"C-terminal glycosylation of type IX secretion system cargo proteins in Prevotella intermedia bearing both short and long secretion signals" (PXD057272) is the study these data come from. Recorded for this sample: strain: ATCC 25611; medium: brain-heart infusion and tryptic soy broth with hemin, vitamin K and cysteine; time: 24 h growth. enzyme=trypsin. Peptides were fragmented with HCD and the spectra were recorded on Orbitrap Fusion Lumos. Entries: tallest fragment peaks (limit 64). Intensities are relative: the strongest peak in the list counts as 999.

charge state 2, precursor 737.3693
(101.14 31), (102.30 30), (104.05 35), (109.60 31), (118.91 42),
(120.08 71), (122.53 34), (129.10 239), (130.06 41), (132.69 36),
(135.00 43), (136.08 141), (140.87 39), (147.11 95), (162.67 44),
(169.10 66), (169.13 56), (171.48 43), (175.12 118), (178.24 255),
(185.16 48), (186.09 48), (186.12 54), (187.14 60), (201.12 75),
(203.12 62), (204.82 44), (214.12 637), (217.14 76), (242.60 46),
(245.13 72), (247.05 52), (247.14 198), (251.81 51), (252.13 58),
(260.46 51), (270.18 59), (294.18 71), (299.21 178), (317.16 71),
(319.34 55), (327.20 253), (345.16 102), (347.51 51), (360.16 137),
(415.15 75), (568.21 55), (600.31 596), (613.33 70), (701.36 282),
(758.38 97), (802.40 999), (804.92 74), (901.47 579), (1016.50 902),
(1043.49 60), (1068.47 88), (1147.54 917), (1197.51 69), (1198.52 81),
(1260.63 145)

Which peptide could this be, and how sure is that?
GGVIMDVTTPEQAR (0.99)

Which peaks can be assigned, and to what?
  802.40 y7
  1147.54 y10
  1016.50 y9
  214.12 b3
  600.31 y5
  901.47 y8
  701.36 y6
  327.20 b4
  299.21 a4
  1260.63 y11
  360.16 IMD internal
  175.12 y1
  217.14 IM-CO internal
  201.12 VT internal
  245.13 IM internal
  270.18 GVI internal
  186.12 a3
  104.05 imm M

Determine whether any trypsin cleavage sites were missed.
No site was missed.

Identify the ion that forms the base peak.
The identity of the m/z 802.40 peak is y7: the last 7 residues (TTPEQAR), charge 1+.

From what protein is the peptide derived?
Pyridoxal 5'-phosphate synthase subunit PdxS (pdxS, A0A0S3UJQ7), residues 18 to 31.

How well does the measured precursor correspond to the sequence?
Taking 737.3719 as the calculated m/z, the error equals -3.6 ppm.